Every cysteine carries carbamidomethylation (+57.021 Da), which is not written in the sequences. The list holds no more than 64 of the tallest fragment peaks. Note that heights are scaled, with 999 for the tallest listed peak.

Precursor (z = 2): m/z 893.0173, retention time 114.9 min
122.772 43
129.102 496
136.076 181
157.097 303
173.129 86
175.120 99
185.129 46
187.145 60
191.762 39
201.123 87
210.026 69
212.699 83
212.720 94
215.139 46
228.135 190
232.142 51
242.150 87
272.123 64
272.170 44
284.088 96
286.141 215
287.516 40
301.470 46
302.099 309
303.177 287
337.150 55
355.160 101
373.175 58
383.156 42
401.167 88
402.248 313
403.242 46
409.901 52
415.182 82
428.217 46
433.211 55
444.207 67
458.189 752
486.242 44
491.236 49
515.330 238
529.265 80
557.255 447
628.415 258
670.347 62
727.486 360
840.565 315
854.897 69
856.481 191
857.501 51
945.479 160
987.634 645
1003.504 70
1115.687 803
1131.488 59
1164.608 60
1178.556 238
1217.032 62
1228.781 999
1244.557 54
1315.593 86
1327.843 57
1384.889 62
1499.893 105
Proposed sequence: [+43.0058]-IEDGVLQFLVLLVAGR
How sure: high
PTMs: carbamylation on the N-terminus | Molecular formula: C82H137N21O23 | Calculated monoisotopic mass: 1784.0196 Da | Matched intensity: 76% | Measured neutral mass: 1784.020 Da | Stretches of unproven order: none
Peak labels:
175.120  y1
232.142  y2
303.177  y3
402.248  y4
515.330  y5
628.415  y6
727.486  y7
840.565  y8
987.634  y9
1115.687  y10
1228.781  y11
1327.843  y12
1384.889  y13
1499.893  y14
157.097  b1
286.141  b2
401.167  b3
458.189  b4
557.255  b5
670.347  b6
945.479  b8
383.156  b3-H2O
129.102  a1
373.175  a3
529.265  a5
228.135  VAG internal
242.150  LQ internal
272.123  DGV internal
284.088  EDG-H2O internal
302.099  EDG internal

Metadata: The sample was obtained from Homo sapiens. Sample conditions: material: lung tissue; clinical group: adjacent non-malignant lung tissue; method: nanoLC-MS/MS, Q Exactive Plus, data-dependent, label-free. Proteins were proteolysed with trypsin. Tandem mass spectra were obtained by HCD.